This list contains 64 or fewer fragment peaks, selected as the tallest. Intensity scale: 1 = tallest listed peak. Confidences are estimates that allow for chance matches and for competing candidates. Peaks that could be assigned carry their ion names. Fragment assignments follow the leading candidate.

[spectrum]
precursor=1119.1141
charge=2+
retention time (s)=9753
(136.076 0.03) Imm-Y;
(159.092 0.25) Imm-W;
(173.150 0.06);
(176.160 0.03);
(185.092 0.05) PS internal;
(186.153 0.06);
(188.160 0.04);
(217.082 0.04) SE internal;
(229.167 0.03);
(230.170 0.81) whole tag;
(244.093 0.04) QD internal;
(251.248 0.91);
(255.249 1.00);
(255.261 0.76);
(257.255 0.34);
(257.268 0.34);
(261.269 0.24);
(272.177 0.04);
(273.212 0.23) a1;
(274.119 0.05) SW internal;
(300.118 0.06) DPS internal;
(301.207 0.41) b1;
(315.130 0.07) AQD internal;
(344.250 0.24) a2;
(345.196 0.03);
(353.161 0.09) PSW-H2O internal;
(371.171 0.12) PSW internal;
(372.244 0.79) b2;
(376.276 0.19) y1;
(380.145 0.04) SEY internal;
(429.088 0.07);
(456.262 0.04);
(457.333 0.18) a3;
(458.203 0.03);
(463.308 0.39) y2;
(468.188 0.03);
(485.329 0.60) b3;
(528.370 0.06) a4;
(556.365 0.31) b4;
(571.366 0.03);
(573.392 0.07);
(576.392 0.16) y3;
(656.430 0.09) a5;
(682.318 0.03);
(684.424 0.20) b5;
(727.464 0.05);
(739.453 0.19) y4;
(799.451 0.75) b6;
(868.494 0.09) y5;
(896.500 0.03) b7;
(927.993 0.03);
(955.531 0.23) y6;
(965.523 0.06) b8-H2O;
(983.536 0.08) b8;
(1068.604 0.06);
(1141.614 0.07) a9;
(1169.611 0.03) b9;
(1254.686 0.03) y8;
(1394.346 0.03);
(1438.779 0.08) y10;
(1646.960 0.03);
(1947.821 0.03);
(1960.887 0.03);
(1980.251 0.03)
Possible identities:
#1 [+229.1629]-AALAQDPSWISEYISK[+229.1629] [0.99]
Elemental formula: C97[13C]8H163N21[15N]2O30; Mass error: -0.4 ppm; Share of listed intensity explained: 62%; Bonds covered: 15 of 15; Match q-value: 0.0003; From protein: Nipsnap homolog 3A (C. elegans) (A0A3Q2DSA3); Position in protein: 103-118

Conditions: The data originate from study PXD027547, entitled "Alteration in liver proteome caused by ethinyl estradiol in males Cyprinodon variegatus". The origin of the sample is Cyprinodon variegatus. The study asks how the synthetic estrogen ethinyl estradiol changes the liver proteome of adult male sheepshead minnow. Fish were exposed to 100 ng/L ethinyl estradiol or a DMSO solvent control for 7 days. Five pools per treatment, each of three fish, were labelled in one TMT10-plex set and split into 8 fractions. Experimental condition: run type: fraction series; material: liver; sex: male; TMT mix: 5 ethinyl estradiol 100 ng/L pools and 5 solvent control (DMSO) pools; time: 7 days exposure. Protein cleavage by trypsin. The measurements were made on LTQ Orbitrap Elite.